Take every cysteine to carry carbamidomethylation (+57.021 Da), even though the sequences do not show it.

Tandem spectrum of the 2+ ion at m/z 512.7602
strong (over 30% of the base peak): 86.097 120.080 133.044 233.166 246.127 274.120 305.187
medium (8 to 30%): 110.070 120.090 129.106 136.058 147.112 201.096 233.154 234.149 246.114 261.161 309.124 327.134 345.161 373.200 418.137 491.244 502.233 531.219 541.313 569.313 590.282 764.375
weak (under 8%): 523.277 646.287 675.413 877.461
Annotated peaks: imm. L/I at 86.097, imm. F at 120.080, imm. C(cam) at 133.044, y1 at 147.112, a2 at 233.166, y2 at 234.149, y5^2 at 246.127, b2 at 261.161, y3 at 305.187, internal-CIA at 345.161, y5 at 491.244, y7 at 764.375, y8 at 877.461
Call: FICIADASK [99%]
Elemental formula: C45H73N11O14S; Error: -0.1 ppm; Matched intensity: 63%; Bond coverage: 6 of 8; Measured neutral mass: 1023.506 Da; Order taken from the database: C3-I4, A5-D6

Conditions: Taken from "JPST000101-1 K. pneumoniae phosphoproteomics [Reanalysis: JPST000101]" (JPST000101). The sample originates from Klebsiella pneumoniae. Recorded for this sample: extract: phosphopeptide enrichment. Digestion enzyme: trypsin. Measured on TripleTOF 5600.